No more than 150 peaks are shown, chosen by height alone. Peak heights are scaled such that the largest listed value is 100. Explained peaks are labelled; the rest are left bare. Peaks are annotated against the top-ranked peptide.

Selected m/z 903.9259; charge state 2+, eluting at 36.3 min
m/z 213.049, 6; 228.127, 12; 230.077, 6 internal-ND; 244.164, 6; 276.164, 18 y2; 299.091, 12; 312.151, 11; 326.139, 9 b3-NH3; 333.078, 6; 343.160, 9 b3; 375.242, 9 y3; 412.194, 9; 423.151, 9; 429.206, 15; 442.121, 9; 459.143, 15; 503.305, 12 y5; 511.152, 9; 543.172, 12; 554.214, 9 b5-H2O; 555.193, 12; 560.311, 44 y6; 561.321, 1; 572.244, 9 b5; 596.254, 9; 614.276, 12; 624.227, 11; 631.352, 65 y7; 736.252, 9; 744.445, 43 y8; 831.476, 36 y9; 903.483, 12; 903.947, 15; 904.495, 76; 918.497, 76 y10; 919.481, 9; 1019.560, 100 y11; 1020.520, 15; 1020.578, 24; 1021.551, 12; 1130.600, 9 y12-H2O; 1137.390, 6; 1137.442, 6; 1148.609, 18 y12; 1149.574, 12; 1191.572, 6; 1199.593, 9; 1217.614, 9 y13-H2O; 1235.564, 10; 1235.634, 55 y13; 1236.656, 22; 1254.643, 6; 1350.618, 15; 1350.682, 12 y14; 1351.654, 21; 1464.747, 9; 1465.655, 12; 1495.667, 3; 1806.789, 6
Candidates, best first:
#1 LNDNDSETSSLAGGAVTR (99%)
PTMs: none
Elemental formula: C71H119N23O32
Calculated mass: 1805.8391 Da
Precursor error: -1.1 ppm
Backbone bonds with an ion: 13 of 17
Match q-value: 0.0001
Residues the ladder does not order: L1-D3, G14-A15, T17-R18

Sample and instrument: Sample origin: Oncorhynchus mykiss. The sample: material: posterior intestinal mucosa; treatment: mock exposure (sterile tryptic soya broth); time: 3 days post exposure; extract: FASP tryptic digest. Digestion enzyme: trypsin. Instrument used: TripleTOF 5600.